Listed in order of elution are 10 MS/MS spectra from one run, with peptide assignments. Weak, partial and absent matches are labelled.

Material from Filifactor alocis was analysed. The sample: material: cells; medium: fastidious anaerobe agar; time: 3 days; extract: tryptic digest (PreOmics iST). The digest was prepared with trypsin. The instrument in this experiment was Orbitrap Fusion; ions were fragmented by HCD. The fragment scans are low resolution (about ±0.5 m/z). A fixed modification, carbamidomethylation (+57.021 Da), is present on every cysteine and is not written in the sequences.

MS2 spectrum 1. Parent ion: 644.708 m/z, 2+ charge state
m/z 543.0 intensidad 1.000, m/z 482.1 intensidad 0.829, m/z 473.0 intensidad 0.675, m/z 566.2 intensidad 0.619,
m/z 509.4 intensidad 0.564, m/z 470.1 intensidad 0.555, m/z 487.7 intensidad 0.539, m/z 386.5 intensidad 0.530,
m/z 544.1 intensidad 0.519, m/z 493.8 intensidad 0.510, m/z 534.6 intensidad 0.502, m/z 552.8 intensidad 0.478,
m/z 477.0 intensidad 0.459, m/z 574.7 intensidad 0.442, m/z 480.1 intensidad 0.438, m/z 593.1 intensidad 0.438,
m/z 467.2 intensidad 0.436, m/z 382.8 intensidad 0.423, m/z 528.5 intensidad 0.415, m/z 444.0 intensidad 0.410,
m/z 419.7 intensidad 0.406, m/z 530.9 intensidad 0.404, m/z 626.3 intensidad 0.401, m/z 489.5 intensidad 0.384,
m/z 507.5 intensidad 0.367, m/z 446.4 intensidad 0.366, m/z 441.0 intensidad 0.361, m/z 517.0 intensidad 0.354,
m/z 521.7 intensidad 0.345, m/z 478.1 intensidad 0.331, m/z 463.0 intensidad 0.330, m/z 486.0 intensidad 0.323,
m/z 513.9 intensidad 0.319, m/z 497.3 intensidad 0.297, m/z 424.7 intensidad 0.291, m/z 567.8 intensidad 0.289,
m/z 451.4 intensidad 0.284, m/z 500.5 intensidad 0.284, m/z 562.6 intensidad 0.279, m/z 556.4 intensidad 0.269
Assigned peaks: no assignments
Best hit: no confident match

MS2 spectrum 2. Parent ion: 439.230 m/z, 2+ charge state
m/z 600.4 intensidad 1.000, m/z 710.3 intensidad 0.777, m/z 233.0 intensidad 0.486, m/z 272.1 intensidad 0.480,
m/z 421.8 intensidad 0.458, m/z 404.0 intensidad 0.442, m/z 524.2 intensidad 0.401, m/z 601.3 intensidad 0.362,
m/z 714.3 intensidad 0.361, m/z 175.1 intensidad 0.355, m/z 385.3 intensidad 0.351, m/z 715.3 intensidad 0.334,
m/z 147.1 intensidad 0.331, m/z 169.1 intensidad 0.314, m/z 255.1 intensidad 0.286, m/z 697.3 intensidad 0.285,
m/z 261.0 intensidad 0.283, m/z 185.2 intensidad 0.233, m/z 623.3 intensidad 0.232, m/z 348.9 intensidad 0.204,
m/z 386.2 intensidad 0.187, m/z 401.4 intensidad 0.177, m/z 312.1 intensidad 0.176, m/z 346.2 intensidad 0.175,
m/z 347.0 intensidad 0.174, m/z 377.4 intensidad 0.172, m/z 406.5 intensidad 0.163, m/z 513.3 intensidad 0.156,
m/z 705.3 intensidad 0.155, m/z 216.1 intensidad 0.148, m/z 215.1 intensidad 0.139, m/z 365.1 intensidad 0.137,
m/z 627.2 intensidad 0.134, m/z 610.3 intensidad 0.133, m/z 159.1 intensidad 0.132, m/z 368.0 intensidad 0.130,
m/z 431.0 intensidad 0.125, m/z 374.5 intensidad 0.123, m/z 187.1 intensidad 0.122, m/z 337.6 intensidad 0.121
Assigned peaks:
y1 +R 175.1
y2 +P 272.1
y3 +I 385.3
y4 +Q 513.3
y5 +S 600.4
y6 +N 714.3
b3 +YNS 365.1
y2-NH3 255.1
y6-NH3 697.3
b2-NH3 261.0
y5 M+1 601.3
Best hit: YNSQIPR [98%]
Formula: C38H60N12O12
Cleavages seen: 6 of 6

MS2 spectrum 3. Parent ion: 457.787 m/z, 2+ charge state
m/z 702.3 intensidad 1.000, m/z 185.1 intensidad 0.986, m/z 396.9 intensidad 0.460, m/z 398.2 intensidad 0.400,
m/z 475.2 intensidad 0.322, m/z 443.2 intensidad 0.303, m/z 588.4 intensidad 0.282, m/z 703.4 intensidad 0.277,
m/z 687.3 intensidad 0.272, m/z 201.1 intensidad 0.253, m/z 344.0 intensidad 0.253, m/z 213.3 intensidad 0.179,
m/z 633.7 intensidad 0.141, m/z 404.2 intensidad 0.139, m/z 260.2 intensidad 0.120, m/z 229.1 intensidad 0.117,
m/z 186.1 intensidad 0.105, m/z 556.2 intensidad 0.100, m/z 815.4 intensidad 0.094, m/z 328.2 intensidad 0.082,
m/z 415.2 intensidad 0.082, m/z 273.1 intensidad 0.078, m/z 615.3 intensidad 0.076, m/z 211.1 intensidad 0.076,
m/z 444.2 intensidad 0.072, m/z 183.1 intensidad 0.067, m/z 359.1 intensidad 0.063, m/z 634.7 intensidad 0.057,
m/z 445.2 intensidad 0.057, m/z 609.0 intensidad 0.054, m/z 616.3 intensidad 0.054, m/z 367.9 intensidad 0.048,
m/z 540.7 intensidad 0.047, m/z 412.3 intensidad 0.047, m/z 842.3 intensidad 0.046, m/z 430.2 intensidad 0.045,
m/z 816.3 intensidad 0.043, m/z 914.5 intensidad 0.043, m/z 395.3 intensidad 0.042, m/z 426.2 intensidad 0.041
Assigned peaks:
y2 +IK 260.2
y3 +V 359.1
y4 +A 430.2
y6 +GQ 615.3
y7 +S 702.3
y8 +I 815.4
b2 +VI 213.3
b6 556.2
y4-H2O 412.3
a2 185.1
y7 M+1 703.4
y8 M+1 816.3
Best hit: VISGQAVIK [95%]
Formula: C41H75N11O12
Cleavages seen: 6 of 8

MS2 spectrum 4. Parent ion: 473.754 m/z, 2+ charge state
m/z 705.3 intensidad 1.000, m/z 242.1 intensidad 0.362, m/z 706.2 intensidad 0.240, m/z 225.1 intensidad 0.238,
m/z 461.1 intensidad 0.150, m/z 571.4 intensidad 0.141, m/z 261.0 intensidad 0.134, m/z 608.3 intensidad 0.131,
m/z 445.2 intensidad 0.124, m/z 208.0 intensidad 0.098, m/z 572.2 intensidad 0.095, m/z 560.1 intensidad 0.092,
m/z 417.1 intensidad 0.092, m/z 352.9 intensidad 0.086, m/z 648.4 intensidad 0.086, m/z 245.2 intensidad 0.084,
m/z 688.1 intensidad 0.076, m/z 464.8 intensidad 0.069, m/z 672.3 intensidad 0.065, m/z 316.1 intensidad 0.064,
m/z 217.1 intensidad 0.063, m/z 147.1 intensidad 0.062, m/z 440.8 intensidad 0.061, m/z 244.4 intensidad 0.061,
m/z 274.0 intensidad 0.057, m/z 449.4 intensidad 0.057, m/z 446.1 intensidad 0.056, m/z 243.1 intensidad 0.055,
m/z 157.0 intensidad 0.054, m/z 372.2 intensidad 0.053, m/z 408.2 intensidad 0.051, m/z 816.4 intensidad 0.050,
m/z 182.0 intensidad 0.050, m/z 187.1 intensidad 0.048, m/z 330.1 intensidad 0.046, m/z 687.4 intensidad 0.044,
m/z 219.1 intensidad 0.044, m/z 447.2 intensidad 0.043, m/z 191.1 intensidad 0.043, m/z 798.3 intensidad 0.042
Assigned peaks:
y1 +K 147.1
y2 +N 261.0
y4 +AE 461.1
y5 +F 608.3
y6 +P 705.3
y7++ +Q 417.1
b2 +LQ 242.1
y3-H2O 372.2
y6-H2O 687.4
y7-NH3 816.4
b2-NH3 225.1
p-H2O++ 464.8
y6 M+1 706.2
Best hit: LQPFAENK [95%]
Formula: C43H67N11O13
Cleavages seen: 6 of 7

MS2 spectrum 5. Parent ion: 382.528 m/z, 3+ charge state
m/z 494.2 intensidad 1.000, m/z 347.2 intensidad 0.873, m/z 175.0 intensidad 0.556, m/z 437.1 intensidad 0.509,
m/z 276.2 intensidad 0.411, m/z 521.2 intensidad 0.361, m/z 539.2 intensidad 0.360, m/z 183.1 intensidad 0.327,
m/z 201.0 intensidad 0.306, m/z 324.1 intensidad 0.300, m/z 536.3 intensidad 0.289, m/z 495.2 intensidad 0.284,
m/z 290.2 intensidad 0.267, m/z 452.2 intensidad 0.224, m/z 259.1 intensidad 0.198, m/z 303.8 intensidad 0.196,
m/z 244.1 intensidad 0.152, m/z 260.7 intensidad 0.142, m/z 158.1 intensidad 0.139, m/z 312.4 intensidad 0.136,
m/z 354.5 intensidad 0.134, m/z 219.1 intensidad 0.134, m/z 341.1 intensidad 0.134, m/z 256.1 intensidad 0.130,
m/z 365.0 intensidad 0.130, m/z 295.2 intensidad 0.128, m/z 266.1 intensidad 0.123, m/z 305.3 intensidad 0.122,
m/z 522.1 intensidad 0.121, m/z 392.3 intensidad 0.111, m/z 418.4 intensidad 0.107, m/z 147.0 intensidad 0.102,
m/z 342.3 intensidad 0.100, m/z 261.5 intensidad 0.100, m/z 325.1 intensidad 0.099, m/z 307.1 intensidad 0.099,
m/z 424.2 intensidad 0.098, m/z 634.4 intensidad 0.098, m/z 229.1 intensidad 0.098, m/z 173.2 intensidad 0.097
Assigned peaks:
y1 +R 175.0
y2 +T 276.2
y3 +A 347.2
y4 +F 494.2
b3 +DAH 324.1
b4 +Q 452.2
b5 +S 539.2
y1-NH3 158.1
b5-H2O 521.2
y4 M+1 495.2
b5-H2O M+1 522.1
Best hit: DAHQSLFATR [95%]
Formula: C49H76N16O16
Cleavages seen: 7 of 9

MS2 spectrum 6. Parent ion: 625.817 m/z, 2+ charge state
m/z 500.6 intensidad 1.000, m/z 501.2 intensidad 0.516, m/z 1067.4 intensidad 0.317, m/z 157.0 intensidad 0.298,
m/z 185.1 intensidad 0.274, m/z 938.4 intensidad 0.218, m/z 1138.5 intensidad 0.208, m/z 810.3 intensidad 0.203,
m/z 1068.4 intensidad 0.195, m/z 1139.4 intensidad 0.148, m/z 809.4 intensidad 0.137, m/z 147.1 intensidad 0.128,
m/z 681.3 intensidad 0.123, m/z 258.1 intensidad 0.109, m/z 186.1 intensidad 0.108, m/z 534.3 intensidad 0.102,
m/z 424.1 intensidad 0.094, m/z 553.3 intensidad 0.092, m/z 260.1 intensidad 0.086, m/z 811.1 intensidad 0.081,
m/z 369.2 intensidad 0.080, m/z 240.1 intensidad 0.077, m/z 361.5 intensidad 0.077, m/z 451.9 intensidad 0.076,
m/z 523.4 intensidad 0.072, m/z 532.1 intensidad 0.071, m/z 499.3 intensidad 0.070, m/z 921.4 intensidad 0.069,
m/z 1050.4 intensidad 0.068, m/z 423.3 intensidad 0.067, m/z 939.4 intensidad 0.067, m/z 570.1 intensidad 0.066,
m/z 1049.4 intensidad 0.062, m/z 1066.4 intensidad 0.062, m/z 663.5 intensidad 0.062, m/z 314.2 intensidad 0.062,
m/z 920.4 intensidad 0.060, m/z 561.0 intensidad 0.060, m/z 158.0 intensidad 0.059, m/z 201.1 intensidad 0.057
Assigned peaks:
y1 +K 147.1
y2 +L 260.1
y3 +Y 423.3
y6 +EQE 809.4
y8 +EQ 1066.4
b2 +LA 185.1
b3 +E 314.2
y5-NH3 663.5
y7-NH3 920.4
y8-NH3 1049.4
b4-H2O 424.1
b5-H2O 553.3
b6-H2O 681.3
b7-H2O 810.3
a2 157.0
b7-H2O M+1 811.1
Best hit: LAEQEQEYLK [95%]
Formula: C55H87N13O20
Cleavages seen: 6 of 9

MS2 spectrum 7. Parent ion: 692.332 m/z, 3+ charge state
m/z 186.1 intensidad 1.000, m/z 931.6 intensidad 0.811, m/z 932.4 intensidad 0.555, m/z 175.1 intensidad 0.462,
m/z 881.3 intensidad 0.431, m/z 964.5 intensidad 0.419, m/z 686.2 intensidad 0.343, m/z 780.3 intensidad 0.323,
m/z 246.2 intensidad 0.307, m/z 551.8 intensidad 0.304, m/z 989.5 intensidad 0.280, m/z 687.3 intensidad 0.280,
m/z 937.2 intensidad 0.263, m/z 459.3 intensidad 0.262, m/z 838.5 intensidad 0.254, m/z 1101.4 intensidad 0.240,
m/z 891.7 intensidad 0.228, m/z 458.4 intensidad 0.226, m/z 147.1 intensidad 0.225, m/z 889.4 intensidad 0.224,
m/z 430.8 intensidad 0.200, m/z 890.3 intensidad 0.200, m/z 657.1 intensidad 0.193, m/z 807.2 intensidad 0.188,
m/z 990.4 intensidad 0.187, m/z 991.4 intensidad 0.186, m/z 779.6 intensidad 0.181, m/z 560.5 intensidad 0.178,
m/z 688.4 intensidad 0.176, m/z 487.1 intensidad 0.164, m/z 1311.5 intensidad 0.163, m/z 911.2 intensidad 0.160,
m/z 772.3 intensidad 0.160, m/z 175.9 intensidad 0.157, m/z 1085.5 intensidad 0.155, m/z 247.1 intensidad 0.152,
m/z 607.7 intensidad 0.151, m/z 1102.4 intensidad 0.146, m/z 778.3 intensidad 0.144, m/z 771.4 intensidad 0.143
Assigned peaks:
y1 +R 175.1
y2 +A 246.2
y5 +GAI 487.1
y7 +QY 778.3
y8 +W 964.5
y9 +H 1101.4
y9++ 551.8
y10++ +I 607.7
y11 +P 1311.5
y13++ +CS 780.3
y15++ +SD 881.3
y16++ +T 931.6
a2 186.1
p-H2O+++ 686.2
y9 M+1 1102.4
Best hit: NVTSDCSPIHWQYGAIAR [99%]
Formula: C90H135N27O28S
Cleavages seen: 11 of 17

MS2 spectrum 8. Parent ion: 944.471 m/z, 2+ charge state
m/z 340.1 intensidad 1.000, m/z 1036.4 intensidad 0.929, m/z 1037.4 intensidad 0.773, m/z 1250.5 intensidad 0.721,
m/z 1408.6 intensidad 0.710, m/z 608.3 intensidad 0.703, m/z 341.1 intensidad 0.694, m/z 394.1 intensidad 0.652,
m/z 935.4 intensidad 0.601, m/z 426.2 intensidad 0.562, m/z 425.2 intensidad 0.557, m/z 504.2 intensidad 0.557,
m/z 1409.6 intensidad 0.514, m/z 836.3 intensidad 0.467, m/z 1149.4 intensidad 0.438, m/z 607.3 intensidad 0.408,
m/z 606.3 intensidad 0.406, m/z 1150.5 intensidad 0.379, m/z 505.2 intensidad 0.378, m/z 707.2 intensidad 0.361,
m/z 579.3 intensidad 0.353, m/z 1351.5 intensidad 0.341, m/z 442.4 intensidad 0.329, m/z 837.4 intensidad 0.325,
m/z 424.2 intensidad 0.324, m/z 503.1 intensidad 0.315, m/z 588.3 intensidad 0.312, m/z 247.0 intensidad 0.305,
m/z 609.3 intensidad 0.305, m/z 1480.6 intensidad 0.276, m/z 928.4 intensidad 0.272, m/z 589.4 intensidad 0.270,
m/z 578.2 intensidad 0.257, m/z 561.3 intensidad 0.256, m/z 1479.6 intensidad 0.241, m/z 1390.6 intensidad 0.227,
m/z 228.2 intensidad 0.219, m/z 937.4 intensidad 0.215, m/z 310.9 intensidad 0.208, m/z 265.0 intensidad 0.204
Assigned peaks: no assignments
Best hit: none found

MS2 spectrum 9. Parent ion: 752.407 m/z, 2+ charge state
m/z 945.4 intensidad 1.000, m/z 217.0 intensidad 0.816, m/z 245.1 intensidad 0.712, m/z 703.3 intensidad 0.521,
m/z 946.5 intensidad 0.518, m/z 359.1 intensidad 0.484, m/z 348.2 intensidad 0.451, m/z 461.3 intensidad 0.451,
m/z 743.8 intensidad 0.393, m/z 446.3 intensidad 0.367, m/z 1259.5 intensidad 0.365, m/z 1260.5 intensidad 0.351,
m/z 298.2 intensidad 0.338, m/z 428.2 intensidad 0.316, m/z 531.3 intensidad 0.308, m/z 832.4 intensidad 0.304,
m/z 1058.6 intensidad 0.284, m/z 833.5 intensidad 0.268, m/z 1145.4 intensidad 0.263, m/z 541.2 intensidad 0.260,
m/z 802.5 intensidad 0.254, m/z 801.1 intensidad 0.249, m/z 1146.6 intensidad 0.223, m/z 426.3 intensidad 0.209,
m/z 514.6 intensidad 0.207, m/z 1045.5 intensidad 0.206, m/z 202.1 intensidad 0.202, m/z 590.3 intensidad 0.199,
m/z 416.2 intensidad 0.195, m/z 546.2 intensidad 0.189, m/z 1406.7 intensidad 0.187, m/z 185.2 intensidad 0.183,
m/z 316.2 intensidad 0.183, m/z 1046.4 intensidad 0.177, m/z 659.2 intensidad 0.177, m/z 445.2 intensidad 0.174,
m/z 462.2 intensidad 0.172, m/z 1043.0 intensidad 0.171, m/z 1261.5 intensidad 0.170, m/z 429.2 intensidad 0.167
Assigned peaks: no assignments
Best hit: unassigned

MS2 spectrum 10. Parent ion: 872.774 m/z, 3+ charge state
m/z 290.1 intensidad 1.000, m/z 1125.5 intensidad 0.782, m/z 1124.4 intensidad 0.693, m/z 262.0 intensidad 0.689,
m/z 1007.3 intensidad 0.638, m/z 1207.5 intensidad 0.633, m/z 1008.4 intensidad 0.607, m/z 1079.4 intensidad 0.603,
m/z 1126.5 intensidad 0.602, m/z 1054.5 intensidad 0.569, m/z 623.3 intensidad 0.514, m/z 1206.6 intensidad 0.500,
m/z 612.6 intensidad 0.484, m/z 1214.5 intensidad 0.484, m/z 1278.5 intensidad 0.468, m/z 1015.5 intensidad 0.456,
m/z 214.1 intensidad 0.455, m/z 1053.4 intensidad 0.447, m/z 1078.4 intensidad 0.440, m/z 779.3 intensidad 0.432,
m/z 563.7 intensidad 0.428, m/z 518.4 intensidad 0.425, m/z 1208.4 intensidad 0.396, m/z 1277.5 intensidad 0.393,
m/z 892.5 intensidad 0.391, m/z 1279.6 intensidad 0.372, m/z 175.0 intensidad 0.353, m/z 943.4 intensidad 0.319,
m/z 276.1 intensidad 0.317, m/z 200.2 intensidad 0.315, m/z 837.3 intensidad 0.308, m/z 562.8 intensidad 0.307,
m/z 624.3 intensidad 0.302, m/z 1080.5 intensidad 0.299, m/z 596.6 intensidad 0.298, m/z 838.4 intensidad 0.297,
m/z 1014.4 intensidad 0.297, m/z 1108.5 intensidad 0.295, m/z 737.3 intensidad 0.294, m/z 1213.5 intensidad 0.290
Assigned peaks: no assignments
Best hit: unidentified